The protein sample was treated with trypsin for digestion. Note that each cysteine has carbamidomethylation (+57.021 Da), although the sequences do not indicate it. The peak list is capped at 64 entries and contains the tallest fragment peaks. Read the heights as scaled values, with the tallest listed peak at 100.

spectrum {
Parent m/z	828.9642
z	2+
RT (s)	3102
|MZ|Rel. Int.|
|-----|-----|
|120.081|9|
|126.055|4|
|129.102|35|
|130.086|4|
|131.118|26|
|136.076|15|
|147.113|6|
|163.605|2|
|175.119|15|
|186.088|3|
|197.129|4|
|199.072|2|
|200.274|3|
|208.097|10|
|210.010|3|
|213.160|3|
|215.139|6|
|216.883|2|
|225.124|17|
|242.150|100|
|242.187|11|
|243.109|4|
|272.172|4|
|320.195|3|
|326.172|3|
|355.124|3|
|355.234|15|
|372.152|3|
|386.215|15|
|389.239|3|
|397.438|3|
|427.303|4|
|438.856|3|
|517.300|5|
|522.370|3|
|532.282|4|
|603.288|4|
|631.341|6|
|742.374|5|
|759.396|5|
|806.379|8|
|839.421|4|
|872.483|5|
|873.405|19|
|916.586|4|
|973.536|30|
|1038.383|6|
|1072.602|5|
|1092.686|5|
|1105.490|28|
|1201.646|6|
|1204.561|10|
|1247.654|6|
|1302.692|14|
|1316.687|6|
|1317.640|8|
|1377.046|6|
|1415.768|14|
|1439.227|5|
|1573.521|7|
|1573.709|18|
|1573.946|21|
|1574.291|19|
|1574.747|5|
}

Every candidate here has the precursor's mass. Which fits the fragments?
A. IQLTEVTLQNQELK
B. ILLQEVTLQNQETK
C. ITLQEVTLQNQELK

Selected: A, IQLTEVTLQNQELK.

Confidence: 0.99
Identified fragments:
| m/z | ion |
|---|---|
| 129.102 | y1-H2O |
| 130.086 | y1-NH3 |
| 147.113 | y1 |
| 225.124 | b2-NH3 |
| 242.150 | b2 |
| 242.187 | y2-H2O |
| 355.234 | b3 |
| 372.152 | int(NQE) |
| 389.239 | y3 |
| 517.300 | y4 |
| 631.341 | y5 |
| 742.374 | y6-NH3 |
| 759.396 | y6 |
| 872.483 | y7 |
| 973.536 | y8 |
| 1072.602 | y9 |
| 1201.646 | y10 |
| 1302.692 | y11 |
| 1415.768 | y12 |